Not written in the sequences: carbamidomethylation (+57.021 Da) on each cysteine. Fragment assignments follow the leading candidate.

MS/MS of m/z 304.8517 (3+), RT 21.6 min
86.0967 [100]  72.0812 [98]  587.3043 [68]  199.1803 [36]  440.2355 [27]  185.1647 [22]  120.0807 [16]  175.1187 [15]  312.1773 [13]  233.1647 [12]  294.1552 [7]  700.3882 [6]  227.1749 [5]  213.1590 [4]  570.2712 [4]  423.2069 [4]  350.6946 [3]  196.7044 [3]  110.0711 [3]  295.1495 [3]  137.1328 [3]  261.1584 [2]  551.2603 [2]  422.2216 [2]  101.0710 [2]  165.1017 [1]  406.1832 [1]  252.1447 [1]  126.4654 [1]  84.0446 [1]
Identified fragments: 72.0812 (imm V), 84.0446 (imm Q-17), 86.0967 (imm L/I), 101.0710 (imm Q), 110.0711 (imm H), 120.0807 (imm F), 175.1187 (y1), 185.1647 (a2), 199.1803 (internal LI-28), 213.1590 (b2), 227.1749 (internal LI), 233.1647 (internal IF-28), 261.1584 (internal IF), 294.1552 (y4(2+)), 295.1495 (y2-17), 312.1773 (y2), 350.6946 (y5(2+)), 422.2216 (y3-18), 423.2069 (y3-17), 440.2355 (y3), 570.2712 (y4-17), 587.3043 (y4), 700.3882 (y5)
First choice: VLIFQHR
Est. probability: 99%
PTMs: none
Share of listed intensity explained: 97%
Cleavages seen: 5 of 6
Neutral mass: 911.533 Da

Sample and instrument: The sample is from Sordaria macrospora. Experimental condition: strain: R19027 (wild type); genotype: wild type; genome: PRJNA391581; material: mycelium; time: 7 days; medium: BMM liquid medium; method: trypsin digestion, pH 8. Proteins were digested with trypsin.